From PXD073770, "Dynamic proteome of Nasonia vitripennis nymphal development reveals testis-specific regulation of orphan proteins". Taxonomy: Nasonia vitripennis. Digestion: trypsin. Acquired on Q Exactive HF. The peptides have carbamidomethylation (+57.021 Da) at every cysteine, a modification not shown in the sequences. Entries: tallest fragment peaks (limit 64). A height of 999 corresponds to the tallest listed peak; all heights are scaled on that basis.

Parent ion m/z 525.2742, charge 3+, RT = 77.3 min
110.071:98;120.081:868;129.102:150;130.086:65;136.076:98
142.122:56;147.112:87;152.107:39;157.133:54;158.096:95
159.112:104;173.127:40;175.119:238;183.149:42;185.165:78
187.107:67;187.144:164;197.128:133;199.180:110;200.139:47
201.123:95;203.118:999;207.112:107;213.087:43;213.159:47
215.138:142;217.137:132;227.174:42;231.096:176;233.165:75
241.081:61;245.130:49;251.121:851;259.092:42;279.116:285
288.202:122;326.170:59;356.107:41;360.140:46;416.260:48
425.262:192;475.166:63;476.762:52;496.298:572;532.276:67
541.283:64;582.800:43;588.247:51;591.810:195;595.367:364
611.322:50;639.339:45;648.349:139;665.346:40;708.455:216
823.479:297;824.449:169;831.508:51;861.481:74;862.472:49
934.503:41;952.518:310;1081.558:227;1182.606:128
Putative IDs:
* FMLTEEDLVAHLR (prob. 99%)
Modified residues: none | Calculated monoisotopic mass: 1572.7970 Da | Precursor mass error: +2.4 ppm | Intensity explained: 69% | Bond coverage: 11 of 12 | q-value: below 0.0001 | Order taken from the database: F1-M2
Matched peaks: {"immonium H": 110.071, "immonium F": 120.081, "y1+": 175.119, "internal-LV-CO": 185.165, "internal-LT-CO": 187.144, "internal-LT-H2O": 197.128, "internal-TE-H2O": 213.087, "internal-LV": 213.159, "internal-LT": 215.138, "internal-ML-CO": 217.137, "internal-TE": 231.096, "internal-EE-H2O": 241.081, "internal-ML": 245.130, "a2+": 251.121, "internal-EE": 259.092, "b2+": 279.116, "y2+": 288.202, "internal-TEE": 360.140, "y3+": 425.262, "internal-TEED": 475.166, "y8++": 476.762, "y4+": 496.298, "y9-H2O++": 532.276, "y9++": 541.283, "y10-H2O++": 582.800, "y10++": 591.810, "y5+": 595.367, "y11-H2O++": 639.339, "y11++": 648.349, "y6+": 708.455, "y7+": 823.479, "y8-H2O+": 934.503, "y8+": 952.518, "y9+": 1081.558, "y10+": 1182.606}